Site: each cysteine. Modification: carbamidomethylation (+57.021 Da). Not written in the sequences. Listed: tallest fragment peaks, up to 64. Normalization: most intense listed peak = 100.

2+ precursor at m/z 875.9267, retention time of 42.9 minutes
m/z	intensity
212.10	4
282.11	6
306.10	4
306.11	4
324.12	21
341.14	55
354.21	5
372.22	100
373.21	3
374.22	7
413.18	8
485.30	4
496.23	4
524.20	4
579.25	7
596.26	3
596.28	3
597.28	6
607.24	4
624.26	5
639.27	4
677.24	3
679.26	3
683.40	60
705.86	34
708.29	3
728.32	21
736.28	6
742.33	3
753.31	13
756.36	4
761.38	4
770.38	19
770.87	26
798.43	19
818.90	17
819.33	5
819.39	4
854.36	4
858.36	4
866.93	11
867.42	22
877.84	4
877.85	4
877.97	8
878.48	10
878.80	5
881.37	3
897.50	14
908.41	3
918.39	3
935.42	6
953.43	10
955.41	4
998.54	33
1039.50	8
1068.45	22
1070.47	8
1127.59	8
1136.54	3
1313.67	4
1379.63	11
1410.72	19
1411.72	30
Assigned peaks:
| m/z | ion |
|---|---|
| 372.22 | y3 +PQK |
| 485.30 | y4 +I |
| 683.40 | y6 +PT |
| 798.43 | y7 +D |
| 897.50 | y8 +V |
| 998.54 | y9 +T |
| 1127.59 | y10 +E |
| 1313.67 | y11 +W |
| 1410.72 | y12 +P |
| 705.86 | y12(2+) |
| 770.38 | y13(2+) +E |
| 818.90 | y14(2+) +P |
| 212.10 | b2 +NP |
| 341.14 | b3 +E |
| 624.26 | b5 +PW |
| 753.31 | b6 +E |
| 854.36 | b7 +T |
| 953.43 | b8 +V |
| 1068.45 | b9 +D |
| 1379.63 | b12 +PTI |
| 354.21 | y3-H2O |
| 761.38 | y13-H2O(2+) |
| 324.12 | b3-NH3 |
| 607.24 | b5-NH3 |
| 736.28 | b6-NH3 |
| 935.42 | b8-H2O |
| 866.93 | precursor-H2O(2+) |
| 867.42 | precursor-NH3(2+) |
| 413.18 | int EPW |
| 728.32 | int PWETVD |
| 1411.72 | y12 iso1 |
Candidates, best first:
- NPEPWETVDPTIPQK, probability 99%
Share of listed intensity explained: 77% | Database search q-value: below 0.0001

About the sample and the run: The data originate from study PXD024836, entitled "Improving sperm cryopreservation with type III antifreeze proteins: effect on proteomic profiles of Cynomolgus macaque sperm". The sample: organism: Macaca fascicularis; material: sperm. enzyme=trypsin. The mass spectrometer was timsTOF Pro.